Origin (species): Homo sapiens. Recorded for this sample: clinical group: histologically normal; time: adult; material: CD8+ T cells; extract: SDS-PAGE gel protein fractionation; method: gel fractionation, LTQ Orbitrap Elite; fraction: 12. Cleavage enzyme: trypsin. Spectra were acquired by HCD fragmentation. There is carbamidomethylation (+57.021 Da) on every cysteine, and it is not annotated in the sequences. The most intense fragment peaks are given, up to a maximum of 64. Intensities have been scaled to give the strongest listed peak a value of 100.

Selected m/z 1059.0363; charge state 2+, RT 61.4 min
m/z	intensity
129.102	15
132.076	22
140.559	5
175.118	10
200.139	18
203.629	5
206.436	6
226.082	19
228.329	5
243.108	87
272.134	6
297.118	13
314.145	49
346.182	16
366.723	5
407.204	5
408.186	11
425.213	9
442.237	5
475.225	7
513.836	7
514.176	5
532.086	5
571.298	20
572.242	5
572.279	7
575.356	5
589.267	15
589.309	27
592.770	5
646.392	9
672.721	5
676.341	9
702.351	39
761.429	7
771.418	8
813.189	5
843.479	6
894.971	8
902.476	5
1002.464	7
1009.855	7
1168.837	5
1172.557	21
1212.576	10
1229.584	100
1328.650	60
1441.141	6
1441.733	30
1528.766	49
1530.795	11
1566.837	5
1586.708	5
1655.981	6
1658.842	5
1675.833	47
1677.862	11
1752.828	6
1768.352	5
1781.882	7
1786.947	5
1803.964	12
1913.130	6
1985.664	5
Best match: NQAKFSLVGIGGQDLNEGNR
How sure: 0.99
Alternative assignments: none in contention
Elemental formula: C89H145N29O31; Monoisotopic mass: 2116.0661 Da; Precursor error: -3.8 ppm; Cleavages seen: 14 of 19; Source protein: Plastin-2 (LCP1, P13796); Residues: 469-488; Taxon: Homo sapiens; Neutral mass: 2116.058 Da
Interpreted peaks: 175.12 -> y1 | 346.18 -> y3 | 475.23 -> y4 | 589.27 -> y5 | 702.35 -> y6 | 1002.46 -> y9 | 1172.56 -> y11 | 1229.58 -> y12 | 1328.65 -> y13 | 1441.73 -> y14 | 1528.77 -> y15 | 1675.83 -> y16 | 902.48 -> y17^2+ | 243.11 -> b2 | 314.15 -> b3 | 442.24 -> b4 | 589.31 -> b5 | 676.34 -> b6 | 272.13 -> y2-NH3 | 572.24 -> y5-NH3 | 226.08 -> b2-NH3 | 297.12 -> b3-NH3 | 425.21 -> b4-NH3 | 571.30 -> b5-H2O | 572.28 -> b5-NH3 | 771.42 -> b7-H2O | 200.14 -> internal-AK